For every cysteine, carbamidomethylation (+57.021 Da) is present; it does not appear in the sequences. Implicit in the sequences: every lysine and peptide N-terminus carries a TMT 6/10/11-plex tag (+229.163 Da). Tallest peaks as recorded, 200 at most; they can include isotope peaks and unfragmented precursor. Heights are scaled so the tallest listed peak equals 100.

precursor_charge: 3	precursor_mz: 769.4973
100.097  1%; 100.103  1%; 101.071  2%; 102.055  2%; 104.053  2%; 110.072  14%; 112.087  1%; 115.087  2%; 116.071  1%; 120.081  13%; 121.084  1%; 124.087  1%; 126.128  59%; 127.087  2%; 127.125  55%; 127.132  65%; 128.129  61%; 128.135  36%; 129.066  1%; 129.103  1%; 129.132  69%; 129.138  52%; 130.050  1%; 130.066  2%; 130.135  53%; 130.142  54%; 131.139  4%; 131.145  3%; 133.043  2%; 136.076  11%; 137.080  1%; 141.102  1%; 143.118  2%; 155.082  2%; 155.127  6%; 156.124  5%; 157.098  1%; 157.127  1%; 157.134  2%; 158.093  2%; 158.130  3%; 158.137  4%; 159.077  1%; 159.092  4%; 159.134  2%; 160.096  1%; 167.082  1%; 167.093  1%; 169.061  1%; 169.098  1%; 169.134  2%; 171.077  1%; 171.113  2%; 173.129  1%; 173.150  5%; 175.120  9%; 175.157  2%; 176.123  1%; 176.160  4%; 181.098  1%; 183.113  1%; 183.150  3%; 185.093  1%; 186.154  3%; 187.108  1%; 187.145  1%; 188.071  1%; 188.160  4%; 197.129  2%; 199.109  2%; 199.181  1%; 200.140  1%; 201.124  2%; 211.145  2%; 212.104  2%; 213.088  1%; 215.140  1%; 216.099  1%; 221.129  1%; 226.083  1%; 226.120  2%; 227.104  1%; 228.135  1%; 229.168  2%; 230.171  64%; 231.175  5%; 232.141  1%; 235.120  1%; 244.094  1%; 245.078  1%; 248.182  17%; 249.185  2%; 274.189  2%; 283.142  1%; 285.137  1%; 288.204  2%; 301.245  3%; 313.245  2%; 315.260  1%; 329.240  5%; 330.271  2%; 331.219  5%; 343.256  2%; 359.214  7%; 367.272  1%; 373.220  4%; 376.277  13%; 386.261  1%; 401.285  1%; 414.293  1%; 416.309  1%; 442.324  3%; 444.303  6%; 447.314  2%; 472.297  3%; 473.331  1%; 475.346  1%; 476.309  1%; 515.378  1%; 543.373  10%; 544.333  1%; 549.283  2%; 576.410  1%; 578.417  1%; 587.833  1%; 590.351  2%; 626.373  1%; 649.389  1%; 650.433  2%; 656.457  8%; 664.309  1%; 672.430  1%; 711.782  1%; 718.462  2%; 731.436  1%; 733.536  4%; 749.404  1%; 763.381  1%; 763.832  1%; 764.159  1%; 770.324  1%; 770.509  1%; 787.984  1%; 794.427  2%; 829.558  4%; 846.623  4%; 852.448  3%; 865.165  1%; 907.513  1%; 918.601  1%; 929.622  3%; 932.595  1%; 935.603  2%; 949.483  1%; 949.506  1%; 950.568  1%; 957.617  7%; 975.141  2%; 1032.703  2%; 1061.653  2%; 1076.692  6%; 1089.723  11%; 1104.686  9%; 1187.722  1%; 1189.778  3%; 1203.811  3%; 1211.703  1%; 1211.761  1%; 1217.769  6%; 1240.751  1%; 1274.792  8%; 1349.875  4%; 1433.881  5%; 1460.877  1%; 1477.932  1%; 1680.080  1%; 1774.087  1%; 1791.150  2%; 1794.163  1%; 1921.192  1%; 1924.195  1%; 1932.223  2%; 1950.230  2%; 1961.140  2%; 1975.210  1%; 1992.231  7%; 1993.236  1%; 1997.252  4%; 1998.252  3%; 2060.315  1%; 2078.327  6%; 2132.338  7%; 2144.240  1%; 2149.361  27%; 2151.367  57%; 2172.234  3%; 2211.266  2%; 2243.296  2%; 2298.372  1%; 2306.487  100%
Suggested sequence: ELKQFLGWLKK, firm, 99%
Modified residues: only the fixed ones
Formula: C100[13C]16H188N20[15N]4O23
Theoretical neutral mass: 2305.4697 Da
Backbone bonds with an ion: 10 of 10
Protein: Cytokine receptor-like factor 1 (CRLF1, O75462)
Residues: 366-376
Neutral mass: 2305.470 Da
Residues the ladder does not order: none
Ions assigned: 2306.487 = precursor, 129.132 = reporter, 127.132 = reporter, 230.171 = cleaved tag, 128.129 = reporter, 126.128 = reporter, 127.125 = reporter, 130.142 = reporter, 130.135 = reporter, 129.138 = reporter, 128.135 = reporter, 376.277 = y1, 120.081 = Imm-F, 1089.723 = y5, 1104.686 = b5, 1274.792 = b7, 359.214 = b1, 957.617 = b4, 1076.692 = a5, 1217.769 = b6, 444.303 = a2, 231.175 = cleaved tag 13C, 331.219 = a1, 733.536 = y2, 131.139 = reporter, 159.092 = Imm-W, 1349.875 = y7, 829.558 = b3, 846.623 = y3, 472.297 = b2, 929.622 = a4, 1189.778 = a6, 131.145 = reporter, 101.071 = Imm-Q, 1032.703 = y4, 102.055 = Imm-E, 1460.877 = b8, 1477.932 = y8, 367.272 = y2++, 121.084 = Imm-F 13C, 544.333 = b5-NH3++, 160.096 = Imm-W 13C

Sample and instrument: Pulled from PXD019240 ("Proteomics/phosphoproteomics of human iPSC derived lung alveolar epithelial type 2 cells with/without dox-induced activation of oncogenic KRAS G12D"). Taxon: Homo sapiens. Sample details: strain: iPSC line with NKX2-1 GFP and SFTPC tdTomato reporters; material: iPSC-derived alveolar epithelial type 2 cells; genotype: doxycycline-inducible KRAS G12D in AAVS1; extract: whole proteome; tmt mix: doxycycline vs vehicle. Proteins were cut into peptides with trypsin. The instrument in this experiment was Q Exactive HF-X. Charge deconvolution was applied to those fragments whose charge was readable.